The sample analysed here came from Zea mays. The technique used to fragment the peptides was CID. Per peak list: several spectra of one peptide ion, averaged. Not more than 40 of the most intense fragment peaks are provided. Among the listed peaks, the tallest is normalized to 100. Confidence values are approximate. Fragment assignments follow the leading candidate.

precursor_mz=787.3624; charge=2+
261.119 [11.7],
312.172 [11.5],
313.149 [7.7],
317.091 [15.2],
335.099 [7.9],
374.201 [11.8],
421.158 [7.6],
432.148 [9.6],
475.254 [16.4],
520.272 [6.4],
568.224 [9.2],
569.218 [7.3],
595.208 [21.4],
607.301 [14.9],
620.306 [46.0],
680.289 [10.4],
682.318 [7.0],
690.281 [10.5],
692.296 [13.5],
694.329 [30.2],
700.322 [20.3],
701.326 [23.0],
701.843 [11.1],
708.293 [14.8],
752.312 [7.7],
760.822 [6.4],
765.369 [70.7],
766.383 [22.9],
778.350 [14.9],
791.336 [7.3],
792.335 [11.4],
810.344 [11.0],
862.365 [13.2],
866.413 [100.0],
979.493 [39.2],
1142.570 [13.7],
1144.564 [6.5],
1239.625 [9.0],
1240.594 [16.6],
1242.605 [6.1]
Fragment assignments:
  261.119 int. PY
  312.172 y2
  317.091 b3-18
  335.099 b3
  374.201 int. PYI
  432.148 b4
  475.254 int. PYIT
  520.272 y4
  595.208 b5
  607.301 y5
  620.306 y11(2+)
  690.281 b6-18
  694.329 y6
  708.293 b6
  765.369 y7
  766.383 y7+i
  778.350 p-18(2+)
  791.336 b7-18
  862.365 b8-18
  866.413 y8
  979.493 y9
  1142.570 y10
  1239.625 y11
Candidate: SSC[+57.0215]PYITASSAHHR
Conf.: 0.99
Modified residues: carbamidomethylation on C3; Elemental formula: C65H100N22O22S; Backbone bonds with an ion: 9 of 13; Stretches of unproven order: S1-C3, A11-H12, H13-R14